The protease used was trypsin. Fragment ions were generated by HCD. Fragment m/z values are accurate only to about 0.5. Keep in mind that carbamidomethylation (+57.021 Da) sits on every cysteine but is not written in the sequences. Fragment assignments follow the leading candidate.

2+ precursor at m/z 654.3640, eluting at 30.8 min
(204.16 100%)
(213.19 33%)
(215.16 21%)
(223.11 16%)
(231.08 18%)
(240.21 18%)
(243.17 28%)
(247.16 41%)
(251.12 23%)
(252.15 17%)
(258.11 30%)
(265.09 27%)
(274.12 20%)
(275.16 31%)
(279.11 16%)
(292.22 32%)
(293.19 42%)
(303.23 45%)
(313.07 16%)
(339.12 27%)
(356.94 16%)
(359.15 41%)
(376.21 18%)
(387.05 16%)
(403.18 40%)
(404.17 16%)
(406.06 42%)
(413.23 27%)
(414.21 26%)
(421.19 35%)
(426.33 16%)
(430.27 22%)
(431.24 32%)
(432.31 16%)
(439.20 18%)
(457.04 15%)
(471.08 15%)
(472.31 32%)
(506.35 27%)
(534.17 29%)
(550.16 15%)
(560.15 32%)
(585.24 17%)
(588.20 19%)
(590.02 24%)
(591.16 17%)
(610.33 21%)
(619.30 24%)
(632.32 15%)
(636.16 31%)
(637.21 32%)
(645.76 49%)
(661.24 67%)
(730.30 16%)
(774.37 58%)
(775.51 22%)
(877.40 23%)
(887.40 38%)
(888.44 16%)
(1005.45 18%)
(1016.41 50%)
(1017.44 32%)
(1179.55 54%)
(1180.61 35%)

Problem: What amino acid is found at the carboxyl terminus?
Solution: Lysine, symbol K.

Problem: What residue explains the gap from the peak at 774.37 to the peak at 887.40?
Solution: The gap amounts to 113.03; the matching residue is leucine or isoleucine (L/I) at residue mass 113.08.

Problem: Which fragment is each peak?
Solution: y2+ 204.16 | y6+ 661.24 | y7+ 774.37 | y10+ 1179.55 | y9+ 1016.41 | y3+ 303.23 | b3-H2O+ 403.18 | y8+ 887.40 | y10+ M+1 1180.61 | b3+ 421.19 | b2+ 292.22 | y4+ 431.24 | y5+ 560.15 | y9+ M+1 1017.44 | b2-NH3+ 275.16 | b4+ 534.17 | a4+ 506.35 | y4-H2O+ 413.23 | b7+ 877.40 | y7+ M+1 775.51 | b2-H2O+ 274.12 | b8+ 1005.45 | y8+ M+1 888.44 | b6-H2O+ 730.30

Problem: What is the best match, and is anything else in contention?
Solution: KYELLTEQVGK (99%)

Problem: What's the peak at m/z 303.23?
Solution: What appears at m/z 303.23 is y3+, namely the last 3 residues (VGK), charge 1+.